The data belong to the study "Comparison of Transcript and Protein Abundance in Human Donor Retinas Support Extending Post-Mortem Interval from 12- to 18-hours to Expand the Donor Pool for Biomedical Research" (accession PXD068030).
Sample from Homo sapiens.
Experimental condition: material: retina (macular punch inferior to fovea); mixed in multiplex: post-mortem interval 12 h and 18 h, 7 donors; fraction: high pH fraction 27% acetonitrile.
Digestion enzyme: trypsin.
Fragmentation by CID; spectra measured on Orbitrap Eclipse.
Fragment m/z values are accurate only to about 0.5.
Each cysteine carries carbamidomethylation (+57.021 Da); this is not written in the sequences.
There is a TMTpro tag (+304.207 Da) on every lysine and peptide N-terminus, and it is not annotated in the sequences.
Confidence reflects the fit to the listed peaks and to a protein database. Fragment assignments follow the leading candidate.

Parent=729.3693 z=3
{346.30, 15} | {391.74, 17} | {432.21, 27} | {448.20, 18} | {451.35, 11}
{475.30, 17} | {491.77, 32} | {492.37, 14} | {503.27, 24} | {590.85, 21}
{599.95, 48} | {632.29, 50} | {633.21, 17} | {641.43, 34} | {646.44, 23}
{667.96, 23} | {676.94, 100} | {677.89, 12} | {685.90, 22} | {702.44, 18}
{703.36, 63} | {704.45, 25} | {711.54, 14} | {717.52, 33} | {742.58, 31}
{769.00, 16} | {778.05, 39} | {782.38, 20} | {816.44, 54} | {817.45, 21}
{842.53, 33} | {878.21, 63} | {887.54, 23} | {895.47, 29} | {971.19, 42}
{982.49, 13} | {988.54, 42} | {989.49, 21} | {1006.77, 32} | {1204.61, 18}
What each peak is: b4++ 391.74, y3 432.21, b5++ 448.20, b2 475.30, b6++ 491.77, y4 503.27, b8-H2O++ 590.85, b8++ 599.95, y5 632.29, y5 iso1 633.21, b9-H2O++ 641.43, y12++ 646.44, b10-H2O++ 676.94, b10++ 685.90, y6 703.36, y6 iso1 704.45, b11++ 742.58, b12-H2O++ 769.00, b12++ 778.05, b4 782.38, y7 816.44, y7 iso1 817.45, b13++ 842.53, b14++ 878.21, y8 887.54, b5 895.47, b15++ 971.19, b6 982.49, y9 988.54, y9 iso1 989.49, b16++ 1006.77, y11 1204.61
Rank 1: AVCM[Oxidation]LSN[Deamidated]TTAIAEAWAR [0.95]
PTMs: oxidation on M4 and deamidation on N7 | Formula: C87[13C]7H153N23[15N]2O30S2 | Calculated mass: 2185.0832 Da | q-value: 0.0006 | Order not fixed by the main ion series: A1-V2, C3-M4, N7-T8